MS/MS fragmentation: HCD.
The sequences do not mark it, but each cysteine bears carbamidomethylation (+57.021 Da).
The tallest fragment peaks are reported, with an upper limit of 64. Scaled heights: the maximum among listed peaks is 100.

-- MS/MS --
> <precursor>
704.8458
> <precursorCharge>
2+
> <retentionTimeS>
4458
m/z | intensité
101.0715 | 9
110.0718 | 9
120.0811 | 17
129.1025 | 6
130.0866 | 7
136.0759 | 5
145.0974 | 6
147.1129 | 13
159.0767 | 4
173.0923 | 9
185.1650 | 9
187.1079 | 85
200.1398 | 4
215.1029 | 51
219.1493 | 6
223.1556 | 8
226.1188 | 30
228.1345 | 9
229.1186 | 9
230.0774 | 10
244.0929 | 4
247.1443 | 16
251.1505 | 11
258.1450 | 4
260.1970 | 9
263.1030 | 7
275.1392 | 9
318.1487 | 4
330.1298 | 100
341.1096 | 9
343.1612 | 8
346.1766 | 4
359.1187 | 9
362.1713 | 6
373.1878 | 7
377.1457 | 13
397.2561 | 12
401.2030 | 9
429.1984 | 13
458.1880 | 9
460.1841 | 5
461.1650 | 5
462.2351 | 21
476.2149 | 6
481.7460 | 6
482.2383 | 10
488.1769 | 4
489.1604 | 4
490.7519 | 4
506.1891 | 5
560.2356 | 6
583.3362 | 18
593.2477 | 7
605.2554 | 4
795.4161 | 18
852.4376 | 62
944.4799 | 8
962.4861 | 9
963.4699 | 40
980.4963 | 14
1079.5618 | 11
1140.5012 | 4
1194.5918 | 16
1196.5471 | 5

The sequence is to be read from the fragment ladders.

Neutral precursor mass: 1407.677 Da, from m/z 704.8458 at charge 2+.

Reading the y ions from the C-terminus, with water plus a proton (19.018) as the start:
y1 147.1129: +128.0951 = K
y2 260.1970: +113.0841 = L/I
y3 397.2561: +137.0591 = H
y4 583.3362: +186.0801 = W
y6 795.4161: +212.0799 = a gap (could be D + P, in either order)
y7 852.4376: +57.0215 = G
y8 980.4963: +128.0587 = Q
y9 1079.5618: +99.0655 = V
y10 1194.5918: +115.0300 = D
From the last y ion to the whole peptide (MH+): 214.09 = a gap (could be D + V, in either order)

In the b series, reading runs from the N-terminus and begins at a proton (1.007):
b2 215.1029: +214.0956 = a gap (could be D + V, in either order)
b3 330.1298: +115.0269 = D
b4 429.1984: +99.0686 = V

From these steps alone: [214.0956]DVQG[212.0799]WHLK. L stands for leucine or isoleucine, which have the same mass.

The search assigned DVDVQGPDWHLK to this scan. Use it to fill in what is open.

Gap 214.0956 -> DV (214.095)
Gap 212.0799 -> PD (212.080)
The peptide's calculated mass is 1407.678 Da.

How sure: 0.99
Explained peaks: {"immonium Q": 101.0715, "immonium H": 110.0718, "y1-H2O": 129.1025, "y1-NH3": 130.0866, "y1": 147.1129, "a2": 187.1079, "int VQ-CO": 200.1398, "b2": 215.1029, "int HL-CO": 223.1556, "int VQ": 228.1345, "int HL": 251.1505, "y2": 260.1970, "b3": 330.1298, "int DVQ": 343.1612, "y3": 397.2561, "a4": 401.2030, "b4": 429.1984, "y8-H2O 2+": 481.7460, "y8-NH3 2+": 482.2383, "y8 2+": 490.7519, "y4": 583.3362, "y6": 795.4161, "y7": 852.4376, "y8-H2O": 962.4861, "y8-NH3": 963.4699, "y8": 980.4963, "y9": 1079.5618, "y10": 1194.5918}